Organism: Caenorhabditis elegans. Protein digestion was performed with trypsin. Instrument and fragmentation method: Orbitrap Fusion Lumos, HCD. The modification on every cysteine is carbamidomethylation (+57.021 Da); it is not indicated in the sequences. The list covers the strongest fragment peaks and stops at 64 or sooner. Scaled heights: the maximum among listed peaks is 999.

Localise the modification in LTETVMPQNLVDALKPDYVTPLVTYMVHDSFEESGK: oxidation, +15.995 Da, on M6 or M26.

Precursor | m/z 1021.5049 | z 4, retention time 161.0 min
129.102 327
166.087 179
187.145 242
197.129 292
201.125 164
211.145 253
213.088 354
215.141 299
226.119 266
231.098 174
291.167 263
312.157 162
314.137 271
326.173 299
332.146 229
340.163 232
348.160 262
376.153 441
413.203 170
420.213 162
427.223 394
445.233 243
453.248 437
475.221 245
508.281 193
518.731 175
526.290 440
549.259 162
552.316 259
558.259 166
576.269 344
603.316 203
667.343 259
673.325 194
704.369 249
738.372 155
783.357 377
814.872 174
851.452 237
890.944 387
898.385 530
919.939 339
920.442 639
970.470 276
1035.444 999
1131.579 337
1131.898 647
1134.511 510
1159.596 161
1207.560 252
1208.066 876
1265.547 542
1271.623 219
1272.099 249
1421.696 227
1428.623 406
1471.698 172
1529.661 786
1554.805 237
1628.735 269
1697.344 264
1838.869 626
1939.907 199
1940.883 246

The site is M6: LTETVM[Oxidation]PQNLVDALKPDYVTPLVTYMVHDSFEESGK. Looking at y11 at 1265.547, y13 at 1529.661 and y16 at 1838.869, the match is with M6, not with M26.

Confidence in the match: secure, 99%
Ions assigned:
291.167	y3
420.213	y4
549.259	y5
783.357	y7
898.385	y8
1035.444	y9
1134.511	y10
1265.547	y11
1428.623	y12
1529.661	y13
1628.735	y14
814.872	y14++
1838.869	y16
919.939	y16++
1939.907	y17
970.470	y17++
1207.560	y21++
1271.623	y22++
1131.579	y30+++
215.141	b2
445.233	b4
129.102	y1-H2O
197.129	b2-H2O
326.173	b3-H2O
427.223	b4-H2O
526.290	b5-H2O
673.325	b6-H2O
187.145	a2
201.125	internal TV
211.145	internal PL
213.088	internal PD
226.119	internal PQ
231.098	internal TE
314.137	internal TET-H2O
332.146	internal TET
340.163	internal PQN
348.160	internal TVM[Oxidation]
376.153	internal PDY
453.248	internal PQNL
475.221	internal PDYV
552.316	internal PQNLV
576.269	internal PDYVT
667.343	internal PQNLVD
920.442	y16++ isotope